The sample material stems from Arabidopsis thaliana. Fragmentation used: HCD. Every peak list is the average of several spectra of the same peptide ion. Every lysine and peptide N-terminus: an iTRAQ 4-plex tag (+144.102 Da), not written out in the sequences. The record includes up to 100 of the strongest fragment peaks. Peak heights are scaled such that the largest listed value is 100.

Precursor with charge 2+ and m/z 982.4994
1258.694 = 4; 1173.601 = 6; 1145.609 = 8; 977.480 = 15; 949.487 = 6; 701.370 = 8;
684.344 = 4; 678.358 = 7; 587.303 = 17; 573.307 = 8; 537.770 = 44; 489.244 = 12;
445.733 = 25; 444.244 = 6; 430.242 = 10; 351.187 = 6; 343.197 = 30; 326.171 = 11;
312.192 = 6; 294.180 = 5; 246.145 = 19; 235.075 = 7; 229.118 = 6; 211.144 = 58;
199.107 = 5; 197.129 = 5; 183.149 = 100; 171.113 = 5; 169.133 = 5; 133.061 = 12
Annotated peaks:
  133.061 y1 +N
  246.145 y2 +L
  343.197 y3 +P
  444.244 y4 +T
  430.242 b3 +GID
  701.370 b5 +RD
  977.480 b7 +FE
  537.770 b8++ +P
  1173.601 b9 +V
  587.303 b9++
  229.118 y2-NH3
  326.171 y3-NH3
  684.344 b5-NH3
  678.358 b11-H2O++
  949.487 a7
  1145.609 a9
  169.133 PV-CO internal
  171.113 TP-CO internal
  183.149 PL-CO internal
  197.129 PV internal
  199.107 TP internal
  211.144 PL internal
  235.075 SM(+15.99) internal
  294.180 TPL-H2O internal
  312.192 TPL internal
Rank 1: GIDRDFEPVLSM(+15.99)TPLN
Reliability: 99%
Modifications: oxidation on M12 | Chemical formula: C83[13C]3H138N21[15N]O28S | Theoretical neutral mass: 1962.9843 Da | Bonds covered: 9 of 15